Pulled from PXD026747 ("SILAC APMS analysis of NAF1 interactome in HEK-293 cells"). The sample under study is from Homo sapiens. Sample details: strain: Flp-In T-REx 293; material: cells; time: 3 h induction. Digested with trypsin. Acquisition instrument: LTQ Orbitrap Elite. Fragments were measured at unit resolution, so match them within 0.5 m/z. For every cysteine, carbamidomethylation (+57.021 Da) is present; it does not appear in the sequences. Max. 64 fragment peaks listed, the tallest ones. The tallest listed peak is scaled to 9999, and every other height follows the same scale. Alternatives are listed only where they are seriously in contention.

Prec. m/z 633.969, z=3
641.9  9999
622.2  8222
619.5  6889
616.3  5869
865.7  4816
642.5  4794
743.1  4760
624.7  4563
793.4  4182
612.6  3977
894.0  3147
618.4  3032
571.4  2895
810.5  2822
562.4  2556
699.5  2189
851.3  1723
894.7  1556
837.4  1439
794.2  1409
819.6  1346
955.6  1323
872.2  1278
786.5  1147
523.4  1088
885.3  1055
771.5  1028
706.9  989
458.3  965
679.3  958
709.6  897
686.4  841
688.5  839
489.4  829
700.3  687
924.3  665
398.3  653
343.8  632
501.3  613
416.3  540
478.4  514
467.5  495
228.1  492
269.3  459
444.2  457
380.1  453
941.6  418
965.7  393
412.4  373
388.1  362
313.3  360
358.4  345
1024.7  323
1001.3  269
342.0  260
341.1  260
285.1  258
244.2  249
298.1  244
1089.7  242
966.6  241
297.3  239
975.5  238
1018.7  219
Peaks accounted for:
ion	m/z
b3	228.1
b4-H2O	297.3
b5	416.3
y8++	501.3
b7	618.4
y11++	641.9
y5	699.5
y5 iso1	700.3
b15-H2O++	709.6
y13++	743.1
y6	786.5
y14++	793.4
y16++	865.7
y17++	894.0
Peptide matches: {"LGGSTSDPPSSQSFSFHR[Label:13C(6)]": "99%"}
Calculated monoisotopic mass: 1898.8854 Da | Intensity explained: 34% | Cleavages seen: 9 of 17 | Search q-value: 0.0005 | Taxon: Homo sapiens